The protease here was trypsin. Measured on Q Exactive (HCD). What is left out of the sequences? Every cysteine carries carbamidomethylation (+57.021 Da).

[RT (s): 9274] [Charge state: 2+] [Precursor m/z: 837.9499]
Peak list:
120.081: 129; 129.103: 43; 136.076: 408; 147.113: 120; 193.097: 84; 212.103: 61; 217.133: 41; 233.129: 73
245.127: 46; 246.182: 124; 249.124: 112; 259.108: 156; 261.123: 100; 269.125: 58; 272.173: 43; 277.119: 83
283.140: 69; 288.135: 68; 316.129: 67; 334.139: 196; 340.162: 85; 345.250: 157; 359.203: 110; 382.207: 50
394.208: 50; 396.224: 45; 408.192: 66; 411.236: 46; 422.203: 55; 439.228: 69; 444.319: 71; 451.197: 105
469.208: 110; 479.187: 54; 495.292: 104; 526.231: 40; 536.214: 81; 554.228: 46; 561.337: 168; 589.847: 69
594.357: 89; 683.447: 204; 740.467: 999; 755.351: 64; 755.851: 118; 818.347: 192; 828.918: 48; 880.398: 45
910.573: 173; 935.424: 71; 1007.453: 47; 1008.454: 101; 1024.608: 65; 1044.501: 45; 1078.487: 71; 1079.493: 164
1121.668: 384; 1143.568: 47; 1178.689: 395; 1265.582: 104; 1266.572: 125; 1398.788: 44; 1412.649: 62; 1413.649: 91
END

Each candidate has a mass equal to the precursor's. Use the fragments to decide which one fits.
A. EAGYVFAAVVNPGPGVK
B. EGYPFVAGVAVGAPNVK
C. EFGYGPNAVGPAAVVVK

(C)
b and y ion matches: 2 for A, 2 for B and 17 for C.

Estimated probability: 0.99
Peak annotations:
* 740.47 = y8
* 136.08 = Y immonium
* 1178.69 = y13
* 1121.67 = y12
* 683.45 = y7
* 334.14 = b3
* 818.35 = b8-H2O
* 910.57 = y10
* 561.34 = y12++
* 345.25 = y3
* 259.11 = b2-H2O
* 120.08 = F immonium
* 246.18 = y2
* 147.11 = y1
* 249.12 = a2
* 340.16 = internal GPNA
* 277.12 = b2
* 536.21 = b5-H2O
* 444.32 = y4
* 935.42 = b9
* 439.23 = internal PNAVG
* 283.14 = internal PNA
* 589.85 = y13++
* 316.13 = b3-H2O
* 1024.61 = y11
* 212.10 = internal PN
* 269.13 = internal GPN
* 479.19 = b4-H2O
* 382.21 = internal PNAV
* 554.23 = b5
* 1398.79 = y15
* 129.10 = y1-H2O
* 526.23 = a5